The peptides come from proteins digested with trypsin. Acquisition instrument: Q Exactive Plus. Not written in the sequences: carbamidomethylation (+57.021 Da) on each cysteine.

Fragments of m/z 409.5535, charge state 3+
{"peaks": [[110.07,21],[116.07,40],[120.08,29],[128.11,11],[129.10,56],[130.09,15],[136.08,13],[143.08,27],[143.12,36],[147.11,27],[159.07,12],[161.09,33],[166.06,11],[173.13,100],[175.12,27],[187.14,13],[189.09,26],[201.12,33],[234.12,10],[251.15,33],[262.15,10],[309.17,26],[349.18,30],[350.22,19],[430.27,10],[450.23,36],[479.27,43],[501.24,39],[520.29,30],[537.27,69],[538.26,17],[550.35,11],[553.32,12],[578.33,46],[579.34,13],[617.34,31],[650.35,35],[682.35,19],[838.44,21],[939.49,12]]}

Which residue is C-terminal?
Residue: lysine (K).

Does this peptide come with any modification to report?
No reportable modification.

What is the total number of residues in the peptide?
A total of 11 residues.

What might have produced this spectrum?
STVTGVEMFKK
ID confidence: confident

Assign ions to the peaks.
129.10: y1-H2O | 161.09: a2 | 120.08: F immonium | 147.11: y1 | 189.09: b2 | 838.44: y7 | 682.35: y5 | 130.09: y1-NH3 | 939.49: y8 | 553.32: y4

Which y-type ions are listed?
y1, y4, y5, y7 and y8.